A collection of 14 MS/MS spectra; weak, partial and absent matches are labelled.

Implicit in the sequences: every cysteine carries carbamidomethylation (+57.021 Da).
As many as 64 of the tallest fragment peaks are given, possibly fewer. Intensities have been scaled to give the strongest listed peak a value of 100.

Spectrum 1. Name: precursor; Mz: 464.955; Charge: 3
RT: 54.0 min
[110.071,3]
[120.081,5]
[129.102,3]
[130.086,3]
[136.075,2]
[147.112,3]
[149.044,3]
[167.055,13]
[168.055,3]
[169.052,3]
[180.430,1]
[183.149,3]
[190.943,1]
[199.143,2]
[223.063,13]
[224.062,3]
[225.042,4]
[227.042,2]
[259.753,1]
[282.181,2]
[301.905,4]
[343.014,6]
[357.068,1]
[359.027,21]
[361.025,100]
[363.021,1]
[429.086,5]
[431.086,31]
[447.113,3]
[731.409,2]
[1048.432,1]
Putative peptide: no peptide assigned
Precursor neutral mass: 1391.843 Da

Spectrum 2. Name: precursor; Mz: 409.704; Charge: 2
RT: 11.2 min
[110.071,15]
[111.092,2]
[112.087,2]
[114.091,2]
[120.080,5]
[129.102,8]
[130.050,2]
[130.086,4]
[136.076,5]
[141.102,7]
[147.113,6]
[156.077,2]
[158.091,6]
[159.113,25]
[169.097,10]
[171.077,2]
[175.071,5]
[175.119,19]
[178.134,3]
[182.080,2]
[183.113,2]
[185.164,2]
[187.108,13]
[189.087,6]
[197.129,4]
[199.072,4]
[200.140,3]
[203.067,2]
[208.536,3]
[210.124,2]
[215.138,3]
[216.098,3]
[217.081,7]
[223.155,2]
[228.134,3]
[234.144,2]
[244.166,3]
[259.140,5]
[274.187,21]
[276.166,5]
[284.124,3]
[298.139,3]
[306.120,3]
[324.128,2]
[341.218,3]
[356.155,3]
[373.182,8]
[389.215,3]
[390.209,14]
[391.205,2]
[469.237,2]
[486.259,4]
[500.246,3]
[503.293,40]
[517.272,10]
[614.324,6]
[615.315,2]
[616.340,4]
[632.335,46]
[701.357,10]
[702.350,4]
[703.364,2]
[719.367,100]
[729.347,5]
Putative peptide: DSVQDVR (highly likely, 95%)
Modifications: none | Elemental formula: C32H55N11O14 | Monoisotopic mass: 817.3930 Da | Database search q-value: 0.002 | Precursor neutral mass: 817.393 Da | Stretches of unproven order: D1-S2
Assigned peaks:
| m/z | ion |
|---|---|
| 112.09 | Imm-R-NH3 |
| 158.09 | y1-NH3 |
| 175.07 | a2 |
| 175.12 | y1 |
| 203.07 | b2 |
| 259.14 | y4++ |
| 274.19 | y2 |
| 284.12 | b3-H2O |
| 389.22 | y3 |
| 500.25 | y4-NH3 |
| 517.27 | y4 |
| 616.34 | y5 |

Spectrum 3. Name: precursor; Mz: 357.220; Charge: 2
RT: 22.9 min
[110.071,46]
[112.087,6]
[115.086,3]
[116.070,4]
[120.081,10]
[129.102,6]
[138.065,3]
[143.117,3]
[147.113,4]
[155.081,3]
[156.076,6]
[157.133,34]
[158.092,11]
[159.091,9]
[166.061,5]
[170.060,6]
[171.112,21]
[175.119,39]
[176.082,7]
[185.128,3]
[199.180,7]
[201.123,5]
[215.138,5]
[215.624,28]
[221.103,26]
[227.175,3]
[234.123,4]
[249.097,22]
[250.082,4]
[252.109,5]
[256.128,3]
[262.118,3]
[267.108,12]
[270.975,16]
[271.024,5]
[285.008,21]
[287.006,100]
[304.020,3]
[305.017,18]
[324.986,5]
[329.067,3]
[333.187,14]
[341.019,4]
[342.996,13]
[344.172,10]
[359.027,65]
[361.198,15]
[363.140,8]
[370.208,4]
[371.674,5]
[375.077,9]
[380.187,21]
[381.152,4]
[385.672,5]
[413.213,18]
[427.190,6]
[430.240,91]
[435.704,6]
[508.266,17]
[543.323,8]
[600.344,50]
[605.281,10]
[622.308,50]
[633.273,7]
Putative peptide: IGLPGTR (highly likely, 90%)
Modifications: none | Elemental formula: C31H56N10O9 | Monoisotopic mass: 712.4232 Da | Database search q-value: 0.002 | Precursor neutral mass: 712.425 Da | Stretches of unproven order: G5-T6
Assigned peaks:
| m/z | ion |
|---|---|
| 112.09 | Imm-R-NH3 |
| 143.12 | a2 |
| 158.09 | y1-NH3 |
| 171.11 | b2 |
| 175.12 | y1 |
| 215.62 | y4++ |
| 256.13 | int(PGT) |
| 333.19 | y3 |
| 413.21 | y4-NH3 |
| 430.24 | y4 |
| 543.32 | y5 |
| 600.34 | y6 |

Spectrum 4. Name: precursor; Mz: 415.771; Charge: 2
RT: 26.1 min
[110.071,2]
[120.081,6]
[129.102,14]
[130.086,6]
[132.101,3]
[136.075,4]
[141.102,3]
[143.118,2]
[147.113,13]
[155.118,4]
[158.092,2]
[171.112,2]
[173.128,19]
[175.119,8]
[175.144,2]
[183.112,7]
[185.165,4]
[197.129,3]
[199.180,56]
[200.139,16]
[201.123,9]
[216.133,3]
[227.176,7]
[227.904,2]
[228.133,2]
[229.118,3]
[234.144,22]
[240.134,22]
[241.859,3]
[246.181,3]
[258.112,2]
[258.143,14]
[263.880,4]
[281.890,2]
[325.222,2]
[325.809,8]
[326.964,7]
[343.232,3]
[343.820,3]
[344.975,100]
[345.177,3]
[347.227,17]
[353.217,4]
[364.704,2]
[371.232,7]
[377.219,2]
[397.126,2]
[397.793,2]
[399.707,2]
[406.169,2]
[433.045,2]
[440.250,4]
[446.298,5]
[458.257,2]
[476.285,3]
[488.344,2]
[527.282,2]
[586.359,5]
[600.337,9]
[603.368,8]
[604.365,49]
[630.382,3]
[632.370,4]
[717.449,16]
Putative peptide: IIGTVLSK (highly likely, 95%)
Modifications: none | Elemental formula: C38H71N9O11 | Monoisotopic mass: 829.5273 Da | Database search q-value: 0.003 | Precursor neutral mass: 829.527 Da | Stretches of unproven order: G3-T4
Assigned peaks:
| m/z | ion |
|---|---|
| 129.10 | y1-H2O |
| 130.09 | y1-NH3 |
| 147.11 | y1 |
| 199.18 | a2 |
| 216.13 | y2-H2O |
| 227.18 | b2 |
| 234.14 | y2 |
| 240.13 | int(GTV-H2O) |
| 258.14 | int(GTV) |
| 347.23 | y3 |
| 446.30 | y4 |
| 586.36 | y6-H2O |
| 604.37 | y6 |
| 717.45 | y7 |

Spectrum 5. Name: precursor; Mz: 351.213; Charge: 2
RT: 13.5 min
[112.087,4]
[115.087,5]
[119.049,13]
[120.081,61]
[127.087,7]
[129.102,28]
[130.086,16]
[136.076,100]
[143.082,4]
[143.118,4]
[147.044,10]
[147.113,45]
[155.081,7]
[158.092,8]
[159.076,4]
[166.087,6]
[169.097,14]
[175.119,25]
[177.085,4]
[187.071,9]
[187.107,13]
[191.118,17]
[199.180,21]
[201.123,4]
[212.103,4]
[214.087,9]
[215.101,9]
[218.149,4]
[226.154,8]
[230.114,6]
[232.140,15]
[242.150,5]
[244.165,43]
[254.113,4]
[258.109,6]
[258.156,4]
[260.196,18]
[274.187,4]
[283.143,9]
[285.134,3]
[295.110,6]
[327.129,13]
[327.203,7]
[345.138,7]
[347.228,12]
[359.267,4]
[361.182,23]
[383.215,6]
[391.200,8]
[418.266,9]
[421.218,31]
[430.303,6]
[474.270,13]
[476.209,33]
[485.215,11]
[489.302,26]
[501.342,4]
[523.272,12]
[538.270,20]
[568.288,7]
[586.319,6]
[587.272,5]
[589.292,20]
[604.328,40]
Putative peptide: unknown
Precursor neutral mass: 700.411 Da

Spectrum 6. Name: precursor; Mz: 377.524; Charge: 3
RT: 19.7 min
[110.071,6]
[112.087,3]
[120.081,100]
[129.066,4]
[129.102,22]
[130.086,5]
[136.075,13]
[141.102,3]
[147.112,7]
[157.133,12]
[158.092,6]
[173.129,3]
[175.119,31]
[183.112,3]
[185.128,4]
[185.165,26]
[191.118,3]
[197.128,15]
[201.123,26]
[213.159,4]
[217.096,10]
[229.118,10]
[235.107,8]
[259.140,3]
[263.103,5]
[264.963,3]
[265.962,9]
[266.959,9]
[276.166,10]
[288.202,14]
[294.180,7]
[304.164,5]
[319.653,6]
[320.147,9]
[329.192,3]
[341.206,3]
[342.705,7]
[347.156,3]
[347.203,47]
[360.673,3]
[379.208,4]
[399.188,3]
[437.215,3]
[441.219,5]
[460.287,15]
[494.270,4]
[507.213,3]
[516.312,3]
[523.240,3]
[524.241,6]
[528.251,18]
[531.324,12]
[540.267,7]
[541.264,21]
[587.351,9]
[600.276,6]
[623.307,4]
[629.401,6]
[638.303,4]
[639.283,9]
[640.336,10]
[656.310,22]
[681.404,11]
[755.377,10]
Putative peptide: FDLVQSHER (almost certain, 99%)
Modifications: none | Elemental formula: C49H75N15O16 | Monoisotopic mass: 1129.5516 Da | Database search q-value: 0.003 | Precursor neutral mass: 1129.550 Da | Stretches of unproven order: F1-D2
Assigned peaks:
| m/z | ion |
|---|---|
| 110.07 | Imm-H |
| 112.09 | Imm-R-NH3 |
| 120.08 | Imm-F |
| 158.09 | y1-NH3 |
| 175.12 | y1 |
| 235.11 | a2 |
| 263.10 | b2 |
| 304.16 | y2 |
| 319.65 | y5-H2O++ |
| 320.15 | y5-NH3++ |
| 441.22 | y3 |
| 528.25 | y4 |
| 638.30 | y5-H2O |
| 639.28 | y5-NH3 |
| 656.31 | y5 |
| 755.38 | y6 |

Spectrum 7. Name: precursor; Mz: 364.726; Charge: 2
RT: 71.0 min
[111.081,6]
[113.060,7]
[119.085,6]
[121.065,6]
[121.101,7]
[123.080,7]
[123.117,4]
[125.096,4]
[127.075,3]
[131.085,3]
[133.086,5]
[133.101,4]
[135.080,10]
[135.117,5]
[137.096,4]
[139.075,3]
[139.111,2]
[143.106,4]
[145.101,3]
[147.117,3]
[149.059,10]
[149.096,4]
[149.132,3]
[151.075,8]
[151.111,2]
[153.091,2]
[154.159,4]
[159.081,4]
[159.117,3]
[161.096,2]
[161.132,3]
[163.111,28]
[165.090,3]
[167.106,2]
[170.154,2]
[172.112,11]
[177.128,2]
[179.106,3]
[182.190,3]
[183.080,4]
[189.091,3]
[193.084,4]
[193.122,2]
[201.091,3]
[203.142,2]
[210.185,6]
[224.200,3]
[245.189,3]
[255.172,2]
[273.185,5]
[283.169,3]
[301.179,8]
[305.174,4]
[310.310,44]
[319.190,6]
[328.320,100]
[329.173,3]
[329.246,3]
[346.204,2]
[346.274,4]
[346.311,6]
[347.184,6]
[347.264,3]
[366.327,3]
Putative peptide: not identified
Precursor neutral mass: 727.437 Da

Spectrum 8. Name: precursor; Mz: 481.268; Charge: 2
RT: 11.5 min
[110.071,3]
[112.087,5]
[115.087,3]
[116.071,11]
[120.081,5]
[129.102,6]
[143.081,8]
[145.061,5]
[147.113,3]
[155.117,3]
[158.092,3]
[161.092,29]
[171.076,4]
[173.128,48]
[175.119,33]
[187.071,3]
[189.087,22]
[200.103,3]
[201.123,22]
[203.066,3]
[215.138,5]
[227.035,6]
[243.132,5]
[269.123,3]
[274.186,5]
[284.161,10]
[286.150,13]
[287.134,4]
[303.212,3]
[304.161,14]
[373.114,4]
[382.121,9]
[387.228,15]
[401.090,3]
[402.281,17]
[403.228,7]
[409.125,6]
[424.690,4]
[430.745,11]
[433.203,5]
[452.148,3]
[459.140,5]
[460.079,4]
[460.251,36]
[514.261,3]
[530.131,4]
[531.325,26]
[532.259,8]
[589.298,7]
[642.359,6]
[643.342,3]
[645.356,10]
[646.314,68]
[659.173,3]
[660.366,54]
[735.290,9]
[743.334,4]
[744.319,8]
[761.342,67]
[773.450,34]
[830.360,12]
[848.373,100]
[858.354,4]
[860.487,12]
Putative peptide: STIEERVK (highly likely, 85%)
Modifications: none | Elemental formula: C40H72N12O15 | Monoisotopic mass: 960.5240 Da | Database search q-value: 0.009 | Precursor neutral mass: 960.521 Da | Stretches of unproven order: S1-T2, R6-V7
Assigned peaks:
| m/z | ion |
|---|---|
| 112.09 | Imm-R-NH3 |
| 129.10 | y1-H2O |
| 147.11 | y1 |
| 161.09 | a2 |
| 171.08 | b2-H2O |
| 189.09 | b2 |
| 284.16 | b3-H2O |
| 387.23 | y6++ |
| 402.28 | y3 |
| 514.26 | int(EERV) |
| 531.33 | y4 |
| 642.36 | y5-H2O |
| 643.34 | y5-NH3 |
| 660.37 | y5 |
| 773.45 | y6 |

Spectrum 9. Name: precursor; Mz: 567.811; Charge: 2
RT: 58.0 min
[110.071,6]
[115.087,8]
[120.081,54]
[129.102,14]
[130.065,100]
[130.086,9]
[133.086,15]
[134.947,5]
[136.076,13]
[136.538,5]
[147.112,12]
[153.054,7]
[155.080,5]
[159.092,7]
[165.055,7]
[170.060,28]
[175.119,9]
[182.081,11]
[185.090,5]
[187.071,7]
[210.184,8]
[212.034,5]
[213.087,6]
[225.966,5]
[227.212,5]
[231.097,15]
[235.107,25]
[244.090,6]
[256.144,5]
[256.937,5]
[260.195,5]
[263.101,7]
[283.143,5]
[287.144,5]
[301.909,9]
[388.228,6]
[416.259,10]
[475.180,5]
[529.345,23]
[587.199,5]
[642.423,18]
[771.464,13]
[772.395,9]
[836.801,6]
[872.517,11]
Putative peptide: DFTEIIAAVR (highly likely, 95%)
Modifications: none | Elemental formula: C51H83N13O16 | Monoisotopic mass: 1133.6081 Da | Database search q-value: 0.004 | Precursor neutral mass: 1133.607 Da | Stretches of unproven order: D1-F2, A7-V9
Assigned peaks:
| m/z | ion |
|---|---|
| 120.08 | Imm-F |
| 175.12 | y1 |
| 235.11 | a2 |
| 263.10 | b2 |
| 416.26 | y4 |
| 475.18 | b4-H2O |
| 529.35 | y5 |
| 642.42 | y6 |
| 771.46 | y7 |
| 772.40 | b7-H2O |
| 872.52 | y8 |

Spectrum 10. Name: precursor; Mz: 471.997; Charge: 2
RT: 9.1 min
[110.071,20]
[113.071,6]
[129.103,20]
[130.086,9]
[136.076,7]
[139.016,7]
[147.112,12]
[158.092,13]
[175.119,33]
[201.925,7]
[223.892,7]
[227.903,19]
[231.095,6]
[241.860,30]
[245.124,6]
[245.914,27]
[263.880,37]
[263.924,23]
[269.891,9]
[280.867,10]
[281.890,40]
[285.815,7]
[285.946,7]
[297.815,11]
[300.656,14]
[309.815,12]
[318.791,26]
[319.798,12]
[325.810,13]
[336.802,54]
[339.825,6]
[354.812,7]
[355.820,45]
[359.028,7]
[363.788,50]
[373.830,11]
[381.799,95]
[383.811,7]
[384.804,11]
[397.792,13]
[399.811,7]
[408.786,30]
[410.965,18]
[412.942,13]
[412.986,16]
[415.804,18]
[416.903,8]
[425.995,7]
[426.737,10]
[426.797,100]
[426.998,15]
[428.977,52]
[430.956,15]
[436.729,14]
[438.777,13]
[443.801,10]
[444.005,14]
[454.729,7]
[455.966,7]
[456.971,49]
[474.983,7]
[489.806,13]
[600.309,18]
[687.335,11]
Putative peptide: unknown
Precursor neutral mass: 941.979 Da

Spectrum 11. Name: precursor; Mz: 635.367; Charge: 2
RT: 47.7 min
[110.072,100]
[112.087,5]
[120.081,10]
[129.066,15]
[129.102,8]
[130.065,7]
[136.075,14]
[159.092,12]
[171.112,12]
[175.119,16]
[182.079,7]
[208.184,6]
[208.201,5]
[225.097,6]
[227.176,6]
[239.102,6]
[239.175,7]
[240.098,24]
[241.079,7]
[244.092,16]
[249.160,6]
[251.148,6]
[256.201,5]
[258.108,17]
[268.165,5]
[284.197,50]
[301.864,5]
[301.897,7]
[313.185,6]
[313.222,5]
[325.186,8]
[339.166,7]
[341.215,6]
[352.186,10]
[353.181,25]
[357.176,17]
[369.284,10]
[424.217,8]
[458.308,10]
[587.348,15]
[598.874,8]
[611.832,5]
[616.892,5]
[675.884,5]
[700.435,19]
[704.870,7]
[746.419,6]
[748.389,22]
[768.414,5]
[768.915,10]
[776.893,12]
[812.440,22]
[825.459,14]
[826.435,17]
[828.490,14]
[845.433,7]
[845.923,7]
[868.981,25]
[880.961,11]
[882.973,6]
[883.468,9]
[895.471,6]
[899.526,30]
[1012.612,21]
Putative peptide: EQLAQIEALVR (highly likely, 90%)
Modifications: none | Elemental formula: C55H96N16O18 | Monoisotopic mass: 1268.7089 Da | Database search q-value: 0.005 | Precursor neutral mass: 1268.719 Da | Stretches of unproven order: E1-Q2, A8-V10
Assigned peaks:
| m/z | ion |
|---|---|
| 112.09 | Imm-R-NH3 |
| 175.12 | y1 |
| 240.10 | b2-H2O |
| 241.08 | b2-NH3 |
| 258.11 | b2 |
| 284.20 | int(ALV) |
| 313.19 | int(QLA) |
| 353.18 | b3-H2O |
| 424.22 | b4-H2O |
| 458.31 | y4 |
| 587.35 | y5 |
| 700.44 | y6 |
| 828.49 | y7 |
| 899.53 | y8 |
| 1012.61 | y9 |

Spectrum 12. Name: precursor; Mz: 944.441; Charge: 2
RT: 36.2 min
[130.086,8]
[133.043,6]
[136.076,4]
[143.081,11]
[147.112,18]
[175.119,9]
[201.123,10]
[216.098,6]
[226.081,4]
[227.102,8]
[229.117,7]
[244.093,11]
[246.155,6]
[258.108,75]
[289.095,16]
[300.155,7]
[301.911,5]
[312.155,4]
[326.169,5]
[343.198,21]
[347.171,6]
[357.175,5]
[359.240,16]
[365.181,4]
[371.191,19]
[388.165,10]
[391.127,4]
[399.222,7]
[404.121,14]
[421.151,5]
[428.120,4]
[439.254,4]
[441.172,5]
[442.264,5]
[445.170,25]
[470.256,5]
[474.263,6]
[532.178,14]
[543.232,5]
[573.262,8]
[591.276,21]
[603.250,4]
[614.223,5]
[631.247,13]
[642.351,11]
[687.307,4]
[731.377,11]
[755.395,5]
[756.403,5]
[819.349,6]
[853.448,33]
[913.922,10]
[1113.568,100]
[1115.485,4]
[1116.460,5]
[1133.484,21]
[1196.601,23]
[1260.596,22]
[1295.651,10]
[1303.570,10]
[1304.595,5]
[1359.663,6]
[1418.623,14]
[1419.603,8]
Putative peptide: no peptide assigned
Precursor neutral mass: 1886.867 Da

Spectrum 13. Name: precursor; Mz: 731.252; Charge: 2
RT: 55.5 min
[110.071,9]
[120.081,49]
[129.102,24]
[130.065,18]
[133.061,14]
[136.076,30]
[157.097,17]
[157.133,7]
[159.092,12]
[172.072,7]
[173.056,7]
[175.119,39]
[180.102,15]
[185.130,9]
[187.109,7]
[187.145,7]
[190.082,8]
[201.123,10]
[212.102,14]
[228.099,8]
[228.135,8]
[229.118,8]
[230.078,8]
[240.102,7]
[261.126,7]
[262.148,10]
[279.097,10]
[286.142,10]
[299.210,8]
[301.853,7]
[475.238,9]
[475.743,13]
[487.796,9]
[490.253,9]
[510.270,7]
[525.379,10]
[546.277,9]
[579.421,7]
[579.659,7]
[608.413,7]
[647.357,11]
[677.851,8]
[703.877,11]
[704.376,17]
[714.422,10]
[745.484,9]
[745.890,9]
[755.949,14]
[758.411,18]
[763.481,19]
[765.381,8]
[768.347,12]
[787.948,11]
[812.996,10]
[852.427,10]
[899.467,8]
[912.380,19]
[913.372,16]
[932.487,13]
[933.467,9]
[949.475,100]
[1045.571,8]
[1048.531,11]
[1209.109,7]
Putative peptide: no confident match
Precursor neutral mass: 1460.489 Da

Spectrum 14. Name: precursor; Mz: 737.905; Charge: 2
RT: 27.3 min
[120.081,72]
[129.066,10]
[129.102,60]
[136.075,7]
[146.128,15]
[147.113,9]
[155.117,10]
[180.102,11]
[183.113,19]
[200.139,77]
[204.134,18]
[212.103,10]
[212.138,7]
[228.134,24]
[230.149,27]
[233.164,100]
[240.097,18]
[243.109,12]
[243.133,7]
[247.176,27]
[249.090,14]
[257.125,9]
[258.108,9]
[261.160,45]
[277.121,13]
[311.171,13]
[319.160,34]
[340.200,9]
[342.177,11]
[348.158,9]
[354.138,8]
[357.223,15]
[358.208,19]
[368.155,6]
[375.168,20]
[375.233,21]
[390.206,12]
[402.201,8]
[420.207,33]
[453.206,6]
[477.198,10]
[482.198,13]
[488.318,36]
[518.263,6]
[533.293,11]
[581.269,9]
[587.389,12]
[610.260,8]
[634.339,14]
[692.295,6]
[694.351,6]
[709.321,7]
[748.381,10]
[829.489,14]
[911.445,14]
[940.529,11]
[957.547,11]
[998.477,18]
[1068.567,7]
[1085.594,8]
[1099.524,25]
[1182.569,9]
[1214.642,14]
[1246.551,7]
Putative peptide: none found
Precursor neutral mass: 1473.795 Da

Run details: Enzyme used for proteolysis: trypsin. These are HCD spectra acquired on Q Exactive.